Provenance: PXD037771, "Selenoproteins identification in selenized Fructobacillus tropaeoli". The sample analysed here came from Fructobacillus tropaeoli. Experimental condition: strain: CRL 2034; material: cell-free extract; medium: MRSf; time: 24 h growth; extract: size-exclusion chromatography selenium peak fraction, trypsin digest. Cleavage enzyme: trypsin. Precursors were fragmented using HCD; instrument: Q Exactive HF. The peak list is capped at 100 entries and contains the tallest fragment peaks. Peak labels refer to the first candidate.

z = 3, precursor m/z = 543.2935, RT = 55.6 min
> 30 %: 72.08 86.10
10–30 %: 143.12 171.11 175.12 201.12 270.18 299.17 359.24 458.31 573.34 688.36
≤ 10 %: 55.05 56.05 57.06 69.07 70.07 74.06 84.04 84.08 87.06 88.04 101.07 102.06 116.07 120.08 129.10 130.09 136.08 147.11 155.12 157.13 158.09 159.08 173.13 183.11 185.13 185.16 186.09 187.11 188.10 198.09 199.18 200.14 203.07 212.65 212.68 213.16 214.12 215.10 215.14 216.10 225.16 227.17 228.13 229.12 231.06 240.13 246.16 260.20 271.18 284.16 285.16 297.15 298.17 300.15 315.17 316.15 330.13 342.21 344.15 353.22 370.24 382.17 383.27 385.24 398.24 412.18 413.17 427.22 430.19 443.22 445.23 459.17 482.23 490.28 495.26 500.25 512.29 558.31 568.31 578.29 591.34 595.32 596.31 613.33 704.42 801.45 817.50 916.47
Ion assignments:
imm V: 72.08
imm T: 74.06
imm Q-17: 84.04
imm L/I: 86.10
imm N: 87.06
imm D: 88.04
imm Q: 101.07
a2: 143.12
int. LA-28: 157.13
y1-17: 158.09
b2: 171.11
int. TV-28: 173.13
y1: 175.12
int. TV-18: 183.11
int. LA: 185.13
int. VL-28: 185.16
int. GQ: 186.09
int. VD-28: 187.11
int. NT-28: 188.10
int. NT-18: 198.09
int. QV-28: 200.14
int. TV: 201.12
int. DD-28: 203.07
int. VL: 213.16
int. VN: 214.12
int. VD: 215.10
int. NT: 216.10
int. QV: 228.13
int. DI: 229.12
int. DD: 231.06
y2: 246.16
a3: 271.18
int. GQV: 285.16
int. VNT-18: 297.15
b3: 299.17
int. VNT: 315.17
int. TVD: 316.15
int. DDV: 330.13
y3-17: 342.21
int. DID: 344.15
y3: 359.24
a4: 370.24
b4: 398.24
int. NTVD: 430.19
y4: 458.31
int. DIDD: 459.17
b5-17: 495.26
y5: 573.34
b6-18: 595.32
b6-17: 596.31
b6: 613.33
y6: 688.36
y7: 801.45
y8: 916.47
Peptide: IGQVNTVDIDDVLAR (0.99)
Theoretical neutral mass: 1626.8577 Da
Mass error: +0.6 ppm
Matched intensity: 80%
Backbone bonds with an ion: 12 of 14
Precursor neutral mass: 1626.859 Da